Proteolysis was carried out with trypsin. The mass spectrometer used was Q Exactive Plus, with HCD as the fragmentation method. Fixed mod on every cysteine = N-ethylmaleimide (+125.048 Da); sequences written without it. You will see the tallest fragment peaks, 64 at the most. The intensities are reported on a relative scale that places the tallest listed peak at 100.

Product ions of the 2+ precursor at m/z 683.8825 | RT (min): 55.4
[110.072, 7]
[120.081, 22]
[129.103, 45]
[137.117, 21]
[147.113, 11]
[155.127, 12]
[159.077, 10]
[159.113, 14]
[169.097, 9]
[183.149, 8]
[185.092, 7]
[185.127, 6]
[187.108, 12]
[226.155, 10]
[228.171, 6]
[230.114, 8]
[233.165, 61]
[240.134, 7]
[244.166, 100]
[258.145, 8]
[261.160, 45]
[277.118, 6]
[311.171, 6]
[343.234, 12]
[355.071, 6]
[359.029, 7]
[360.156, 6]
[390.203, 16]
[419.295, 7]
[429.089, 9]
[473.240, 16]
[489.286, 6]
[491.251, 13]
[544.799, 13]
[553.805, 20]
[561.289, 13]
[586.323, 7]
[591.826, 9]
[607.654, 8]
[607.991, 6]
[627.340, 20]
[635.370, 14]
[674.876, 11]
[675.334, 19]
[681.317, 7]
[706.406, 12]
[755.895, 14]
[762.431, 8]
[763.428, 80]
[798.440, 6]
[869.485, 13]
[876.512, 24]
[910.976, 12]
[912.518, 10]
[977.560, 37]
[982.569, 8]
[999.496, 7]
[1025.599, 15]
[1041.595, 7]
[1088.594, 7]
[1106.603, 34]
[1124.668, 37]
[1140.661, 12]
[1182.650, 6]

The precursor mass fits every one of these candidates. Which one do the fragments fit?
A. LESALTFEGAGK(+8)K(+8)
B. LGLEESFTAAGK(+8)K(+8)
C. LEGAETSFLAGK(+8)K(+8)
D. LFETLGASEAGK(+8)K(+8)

D

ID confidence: 99%
Matched peaks: imm F at 120.081, y1-H2O at 137.117, y1 at 155.127, AS internal at 159.077, a2 at 233.165, b2 at 261.160, FE internal at 277.118, b3 at 390.203, y4 at 419.295, b4-H2O at 473.240, y10++ at 489.286, b4 at 491.251, y11-H2O++ at 544.799, y11++ at 553.805, b5-H2O at 586.323, y12++ at 627.340, y6 at 635.370, precursor-H2O++ at 674.876, y7 at 706.406, y8 at 763.428, y9 at 876.512, y10 at 977.560, y11-H2O at 1088.594, y11 at 1106.603